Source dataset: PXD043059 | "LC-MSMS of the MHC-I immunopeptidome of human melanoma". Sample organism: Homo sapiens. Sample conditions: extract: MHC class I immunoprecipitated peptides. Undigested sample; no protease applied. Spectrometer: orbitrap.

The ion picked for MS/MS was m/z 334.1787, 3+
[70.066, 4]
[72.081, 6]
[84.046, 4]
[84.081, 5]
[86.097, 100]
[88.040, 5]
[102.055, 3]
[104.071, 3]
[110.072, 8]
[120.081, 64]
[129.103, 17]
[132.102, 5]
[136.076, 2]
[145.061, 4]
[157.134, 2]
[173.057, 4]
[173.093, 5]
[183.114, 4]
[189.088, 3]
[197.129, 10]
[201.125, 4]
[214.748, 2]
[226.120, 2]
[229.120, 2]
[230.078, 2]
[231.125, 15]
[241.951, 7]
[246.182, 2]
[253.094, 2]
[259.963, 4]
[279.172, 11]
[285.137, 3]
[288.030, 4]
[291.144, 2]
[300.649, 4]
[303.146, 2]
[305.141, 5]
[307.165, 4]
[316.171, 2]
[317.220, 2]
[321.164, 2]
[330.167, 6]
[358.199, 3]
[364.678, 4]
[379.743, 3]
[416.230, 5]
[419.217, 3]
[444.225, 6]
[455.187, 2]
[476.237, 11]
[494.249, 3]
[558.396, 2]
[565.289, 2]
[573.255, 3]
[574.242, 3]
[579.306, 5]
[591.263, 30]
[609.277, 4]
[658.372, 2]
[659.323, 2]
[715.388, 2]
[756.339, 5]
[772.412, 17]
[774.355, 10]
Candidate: LDGGNKHFL - 99%
Calculated mass: 999.5138 Da; Error: +0.5 ppm; Matched intensity: 53%; Bonds covered: 7 of 8; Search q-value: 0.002; Protein match: Melanocyte protein PMEL (PMEL, P40967); Stretches of unproven order: N5-K6
Fragment assignments: {"immonium K-NH3": 84.08, "immonium L/I": 86.10, "immonium D": 88.04, "immonium H": 110.07, "immonium F": 120.08, "y1": 132.10, "int DG-CO": 145.06, "int DG": 173.06, "a2": 201.13, "b2": 229.12, "int DGG": 230.08, "y2": 279.17, "int HF": 285.14, "y6²⁺": 358.20, "y3": 416.23, "y8²⁺": 444.23, "y5": 658.37, "y6": 715.39, "y7": 772.41}